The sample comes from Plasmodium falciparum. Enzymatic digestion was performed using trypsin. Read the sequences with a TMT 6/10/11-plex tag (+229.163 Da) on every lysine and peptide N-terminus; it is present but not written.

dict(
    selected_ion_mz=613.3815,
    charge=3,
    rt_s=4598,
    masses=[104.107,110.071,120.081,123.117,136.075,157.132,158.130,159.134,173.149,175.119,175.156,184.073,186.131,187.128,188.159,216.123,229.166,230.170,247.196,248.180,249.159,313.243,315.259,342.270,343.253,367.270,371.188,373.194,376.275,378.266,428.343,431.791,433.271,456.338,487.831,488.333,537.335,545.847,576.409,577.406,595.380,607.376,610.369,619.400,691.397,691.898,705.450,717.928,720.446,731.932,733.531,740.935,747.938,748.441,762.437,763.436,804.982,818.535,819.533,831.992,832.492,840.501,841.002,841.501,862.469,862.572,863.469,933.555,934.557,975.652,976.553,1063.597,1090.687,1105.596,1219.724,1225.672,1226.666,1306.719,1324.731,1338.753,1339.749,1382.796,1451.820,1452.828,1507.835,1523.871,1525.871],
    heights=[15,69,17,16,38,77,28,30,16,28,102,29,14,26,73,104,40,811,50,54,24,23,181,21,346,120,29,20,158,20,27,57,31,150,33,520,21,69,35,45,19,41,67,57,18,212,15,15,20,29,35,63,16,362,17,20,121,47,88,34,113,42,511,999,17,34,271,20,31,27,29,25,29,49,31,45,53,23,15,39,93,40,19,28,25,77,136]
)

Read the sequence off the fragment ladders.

The precursor ion (m/z 613.3815, charge 3+) has a neutral mass of 1837.123 Da.

y ladder from the C-terminus, baseline water + proton = 19.018:
y1 376.275: +357.257 = K(+229.16)
y2 733.531: +357.256 = K(+229.16)
y3 862.572: +129.041 = E
y4 975.652: +113.080 = L/I
y5 1090.687: +115.035 = D
y6 1219.724: +129.037 = E
y7 1382.796: +163.072 = Y
From the end of the y ladder to the whole peptide (MH+): 455.33 = possibly L/I + L/I, after taking off the terminal +229.16

The b ladder begins at 1.007 (a proton) and is read from the N-terminus:
b1 343.253: +342.246 = L/I with the terminal +229.16
b2 456.338: +113.085 = L/I
b3 619.400: +163.062 = Y
b4 748.441: +129.041 = E
b5 863.469: +115.028 = D
b6 976.553: +113.084 = L/I
b7 1105.596: +129.043 = E
The gap from the last b ion to the whole peptide (MH+, less water) is 714.52, which corresponds to possibly K(+229.16) + K(+229.16)

The matched peptide is IIYEDIEKK, calculated mass 1837.117 Da. The masses do not tell L from I, so that choice is not read from the ladders.

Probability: 0.99
Fragment ions:
immonium Y: 136.08
tag ion: 230.17
a1: 315.26
b1: 343.25
y2++: 367.27
y1: 376.28
a2: 428.34
y3++: 431.79
b2: 456.34
y4++: 488.33
y5-NH3++: 537.34
y5++: 545.85
precursor-H2O+++: 607.38
y6++: 610.37
b3: 619.40
y7++: 691.90
a4: 720.45
b8++: 731.93
y2: 733.53
b4: 748.44
y3: 862.57
b5: 863.47
y4: 975.65
b6: 976.55
y5: 1090.69
b7: 1105.60
y6: 1219.72
y7: 1382.80